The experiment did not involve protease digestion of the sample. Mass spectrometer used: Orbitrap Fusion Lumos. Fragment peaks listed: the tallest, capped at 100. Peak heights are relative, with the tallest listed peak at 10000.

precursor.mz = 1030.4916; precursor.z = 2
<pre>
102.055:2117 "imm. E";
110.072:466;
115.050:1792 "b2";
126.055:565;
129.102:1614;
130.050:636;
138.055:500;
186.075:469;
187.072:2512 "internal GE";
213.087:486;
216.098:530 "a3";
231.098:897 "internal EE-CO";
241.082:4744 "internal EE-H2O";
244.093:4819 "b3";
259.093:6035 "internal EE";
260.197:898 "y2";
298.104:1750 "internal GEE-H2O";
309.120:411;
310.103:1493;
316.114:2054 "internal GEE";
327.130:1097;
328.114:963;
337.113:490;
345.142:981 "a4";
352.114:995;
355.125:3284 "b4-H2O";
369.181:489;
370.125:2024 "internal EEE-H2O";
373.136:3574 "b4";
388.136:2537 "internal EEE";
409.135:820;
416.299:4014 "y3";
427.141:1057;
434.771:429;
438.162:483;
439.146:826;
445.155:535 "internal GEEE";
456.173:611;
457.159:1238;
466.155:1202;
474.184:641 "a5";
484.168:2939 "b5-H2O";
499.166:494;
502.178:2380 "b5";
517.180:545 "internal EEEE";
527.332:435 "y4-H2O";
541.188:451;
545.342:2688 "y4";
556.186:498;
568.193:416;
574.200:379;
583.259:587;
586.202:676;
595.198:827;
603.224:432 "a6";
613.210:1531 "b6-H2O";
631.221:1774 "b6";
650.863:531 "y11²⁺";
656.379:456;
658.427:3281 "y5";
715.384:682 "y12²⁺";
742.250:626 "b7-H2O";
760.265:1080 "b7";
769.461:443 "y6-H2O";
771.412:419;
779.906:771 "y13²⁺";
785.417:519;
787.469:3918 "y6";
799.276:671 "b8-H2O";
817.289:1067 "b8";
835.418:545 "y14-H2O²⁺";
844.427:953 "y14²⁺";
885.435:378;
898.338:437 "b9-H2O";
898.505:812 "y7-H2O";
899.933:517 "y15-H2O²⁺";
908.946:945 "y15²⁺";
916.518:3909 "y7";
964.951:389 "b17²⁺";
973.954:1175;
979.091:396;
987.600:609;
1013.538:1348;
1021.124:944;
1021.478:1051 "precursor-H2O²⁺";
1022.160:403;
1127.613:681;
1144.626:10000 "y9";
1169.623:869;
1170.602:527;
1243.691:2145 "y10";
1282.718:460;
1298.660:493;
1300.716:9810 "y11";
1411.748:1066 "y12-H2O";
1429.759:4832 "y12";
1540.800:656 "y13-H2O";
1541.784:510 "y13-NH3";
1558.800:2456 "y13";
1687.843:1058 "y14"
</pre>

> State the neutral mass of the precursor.
2058.969 Da, which is the difference m/z − 1.00728 multiplied by 2.

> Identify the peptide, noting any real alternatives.
#1 GGEEEEEGVDLEELERKI - near certain, 99%